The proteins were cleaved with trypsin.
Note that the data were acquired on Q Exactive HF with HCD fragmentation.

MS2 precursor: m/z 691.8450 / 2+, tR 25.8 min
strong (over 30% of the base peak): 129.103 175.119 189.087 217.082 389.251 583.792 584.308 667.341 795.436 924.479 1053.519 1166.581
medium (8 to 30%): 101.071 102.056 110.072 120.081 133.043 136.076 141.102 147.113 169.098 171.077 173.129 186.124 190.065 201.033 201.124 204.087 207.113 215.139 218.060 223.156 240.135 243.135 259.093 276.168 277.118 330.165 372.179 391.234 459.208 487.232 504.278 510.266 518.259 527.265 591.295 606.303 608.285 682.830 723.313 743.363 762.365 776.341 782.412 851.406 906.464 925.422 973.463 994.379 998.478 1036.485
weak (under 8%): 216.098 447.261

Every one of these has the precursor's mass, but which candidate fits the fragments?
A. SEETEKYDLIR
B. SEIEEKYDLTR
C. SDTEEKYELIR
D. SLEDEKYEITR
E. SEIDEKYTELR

Choice B (SEIEEKYDLTR).

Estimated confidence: firm, 99%
Interpreted peaks: 175.12 y1, 276.17 y2, 389.25 y3, 504.28 y4, 667.34 y5, 795.44 y6, 924.48 y7, 1053.52 y8, 527.27 y8++, 217.08 b2, 330.17 b3, 459.21 b4, 906.46 y7-H2O, 518.26 y8-H2O++, 189.09 a2, 215.14 internal LT, 243.14 internal EI, 259.09 internal EE, 372.18 internal EIE, 102.06 imm. E, 136.08 imm. Y